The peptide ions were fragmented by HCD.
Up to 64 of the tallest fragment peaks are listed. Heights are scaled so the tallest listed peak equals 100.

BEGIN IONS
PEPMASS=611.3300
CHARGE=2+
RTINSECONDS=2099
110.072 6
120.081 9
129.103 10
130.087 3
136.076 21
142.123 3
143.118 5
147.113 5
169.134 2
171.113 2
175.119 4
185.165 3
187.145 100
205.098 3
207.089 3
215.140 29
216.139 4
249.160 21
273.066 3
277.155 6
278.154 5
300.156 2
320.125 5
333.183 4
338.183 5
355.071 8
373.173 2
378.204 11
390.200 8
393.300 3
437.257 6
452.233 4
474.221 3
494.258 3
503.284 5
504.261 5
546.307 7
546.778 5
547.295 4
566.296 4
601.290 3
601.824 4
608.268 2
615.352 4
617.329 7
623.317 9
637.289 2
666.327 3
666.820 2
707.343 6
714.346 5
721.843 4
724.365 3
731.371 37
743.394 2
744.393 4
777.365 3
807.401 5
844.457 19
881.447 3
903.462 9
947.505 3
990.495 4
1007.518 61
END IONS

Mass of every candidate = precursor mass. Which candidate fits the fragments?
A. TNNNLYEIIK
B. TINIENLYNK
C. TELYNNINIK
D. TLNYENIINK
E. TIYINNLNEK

E, which is TIYINNLNEK.

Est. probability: 99%
Matched peaks: 187.145: a2, 1007.518: y8, 731.371: y6, 215.140: b2, 136.076: imm Y, 249.160: int. IY-CO, 844.457: y7, 378.204: b3, 129.103: y1-H2O, 390.200: y3, 617.329: y5, 277.155: int. IY, 147.113: y1, 714.346: y6-NH3, 504.261: y8^2, 503.284: y4, 990.495: y8-NH3, 130.087: y1-NH3, 373.173: y3-NH3